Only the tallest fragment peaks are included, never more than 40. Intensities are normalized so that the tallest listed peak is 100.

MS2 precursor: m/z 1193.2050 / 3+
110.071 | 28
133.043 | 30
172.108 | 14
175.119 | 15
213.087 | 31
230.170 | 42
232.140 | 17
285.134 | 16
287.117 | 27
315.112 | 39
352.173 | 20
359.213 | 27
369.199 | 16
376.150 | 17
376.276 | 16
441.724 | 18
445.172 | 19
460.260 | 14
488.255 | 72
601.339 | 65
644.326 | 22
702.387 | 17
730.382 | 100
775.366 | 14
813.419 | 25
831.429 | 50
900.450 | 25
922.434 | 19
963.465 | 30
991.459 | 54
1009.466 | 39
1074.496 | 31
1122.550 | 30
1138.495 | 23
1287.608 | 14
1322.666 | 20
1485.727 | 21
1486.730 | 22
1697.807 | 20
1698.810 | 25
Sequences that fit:
* [+229.1629]-EELETC[+57.0215]M[+15.9949]VNQSPGC[+57.0215]PDYSILSFMGAFHGR - firm
Molecular formula: C150[13C]4H234N39[15N]O50S4
Mass error: -1.5 ppm
Cleavages seen: 18 of 28
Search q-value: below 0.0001
Order taken from the database: V8-C14, P15-D16, S18-I19, G24-F26
Interpreted peaks: immonium H = 110.071, immonium C(cam) = 133.043, y1 = 175.119, internal-PD = 213.087, tag ion = 230.170, y2 = 232.140, internal-FH = 285.134, internal-PGC[+57.0215] = 315.112, y3-NH3 = 352.173, b1 = 359.213, y3 = 369.199, internal-PDY = 376.150, a2 = 460.260, b2 = 488.255, b3 = 601.339, y6 = 644.326, a4 = 702.387, b4 = 730.382, y7 = 775.366, b5-H2O = 813.419, b5 = 831.429, y8 = 922.434, a6 = 963.465, b6 = 991.459, y9 = 1009.466, b7-CH4SO = 1074.496, y10 = 1122.550, b7 = 1138.495, b9-CH4SO = 1287.608, y12 = 1322.666, y13 = 1485.727, y13 isotope = 1486.730, y15 = 1697.807, y15 isotope = 1698.810

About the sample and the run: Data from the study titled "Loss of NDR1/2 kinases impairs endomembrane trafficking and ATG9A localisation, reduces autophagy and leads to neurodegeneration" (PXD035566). This sample is of Mus musculus origin. Conditions of this sample: strain: C57BL/6J background; material: hippocampus; time: postnatal day 20; extract: total proteome (phospho-enrichment flow-through), high-pH reversed-phase fraction; tmt mix: 5 control and 5 Ndr1/2 double knockout hippocampi; fraction: high-pH fraction 4. The enzyme used for digestion was trypsin. Spectra were recorded on Orbitrap Eclipse using HCD fragmentation.